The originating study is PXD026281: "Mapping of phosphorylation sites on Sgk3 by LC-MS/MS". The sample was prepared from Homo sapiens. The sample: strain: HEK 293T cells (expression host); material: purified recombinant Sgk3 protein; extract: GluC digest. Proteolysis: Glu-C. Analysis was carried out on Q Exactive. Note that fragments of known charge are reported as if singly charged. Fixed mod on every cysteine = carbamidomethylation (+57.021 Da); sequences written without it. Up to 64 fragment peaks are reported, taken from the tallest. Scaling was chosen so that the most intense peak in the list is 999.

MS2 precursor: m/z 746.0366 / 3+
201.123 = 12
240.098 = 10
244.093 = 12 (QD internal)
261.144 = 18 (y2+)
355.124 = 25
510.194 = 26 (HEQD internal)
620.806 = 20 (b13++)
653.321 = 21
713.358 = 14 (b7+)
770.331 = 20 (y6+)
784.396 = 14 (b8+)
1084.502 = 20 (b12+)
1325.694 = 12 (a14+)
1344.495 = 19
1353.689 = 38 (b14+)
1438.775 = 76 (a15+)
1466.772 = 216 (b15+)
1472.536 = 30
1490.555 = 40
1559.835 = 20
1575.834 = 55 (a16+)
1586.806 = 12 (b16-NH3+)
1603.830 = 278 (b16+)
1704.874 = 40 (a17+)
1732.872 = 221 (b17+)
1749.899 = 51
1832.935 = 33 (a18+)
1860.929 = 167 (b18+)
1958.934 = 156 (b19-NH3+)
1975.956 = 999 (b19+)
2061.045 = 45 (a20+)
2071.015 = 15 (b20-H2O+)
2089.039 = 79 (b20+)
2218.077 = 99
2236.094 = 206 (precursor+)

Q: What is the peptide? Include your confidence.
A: LGARGEEAAGGDRLIHEQDLE [near certain, 99%]

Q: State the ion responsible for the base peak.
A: The ion observed at m/z 1975.956 is b19+. It represents the first 19 residues (LGARGEEAAGGDRLIHEQD), charge 1+.

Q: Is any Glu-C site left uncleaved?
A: The enzyme failed to cut after E6, E7 and E17, giving a count of 3.

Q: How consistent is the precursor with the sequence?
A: By calculation the m/z is 746.0366, which means an error of 0.0 ppm.